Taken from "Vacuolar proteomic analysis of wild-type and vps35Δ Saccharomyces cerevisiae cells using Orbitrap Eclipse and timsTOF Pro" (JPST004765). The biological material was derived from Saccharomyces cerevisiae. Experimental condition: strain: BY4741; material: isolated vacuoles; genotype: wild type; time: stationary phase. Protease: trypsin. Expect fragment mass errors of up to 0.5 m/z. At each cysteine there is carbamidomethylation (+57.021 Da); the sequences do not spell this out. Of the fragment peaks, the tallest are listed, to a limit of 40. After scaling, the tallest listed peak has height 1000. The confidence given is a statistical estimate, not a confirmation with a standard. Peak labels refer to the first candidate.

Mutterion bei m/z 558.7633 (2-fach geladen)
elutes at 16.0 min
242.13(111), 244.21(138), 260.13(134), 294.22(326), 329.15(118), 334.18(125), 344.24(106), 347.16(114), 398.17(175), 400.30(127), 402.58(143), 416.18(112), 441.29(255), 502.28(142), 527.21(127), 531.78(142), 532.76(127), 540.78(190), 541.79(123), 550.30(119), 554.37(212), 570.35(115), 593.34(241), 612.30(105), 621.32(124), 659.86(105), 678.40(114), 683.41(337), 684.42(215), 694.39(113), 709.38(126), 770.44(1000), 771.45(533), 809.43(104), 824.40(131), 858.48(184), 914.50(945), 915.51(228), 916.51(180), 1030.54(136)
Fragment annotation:
- y2 +FK, 294.22
- y3 +F, 441.29
- y4 +I, 554.37
- y5 +E, 683.41
- y6 +S, 770.44
- y8 +GS, 914.50
- b3 +SDG, 260.13
- b4 +S, 347.16
- b3-H2O, 242.13
- b4-H2O, 329.15
- b5-H2O, 416.18
- y6 isotope, 771.45
- y8 isotope, 915.51
Peptide call: SDGSSEIFFK
Confidence: 99%
Modified residues: none | Monoisotopic mass: 1115.5135 Da | Mass error: -1.3 ppm | Protein: Ubiquitin-like protein SMT3 (SMT3, Q12306) | Cleavage: one end was not made by the enzyme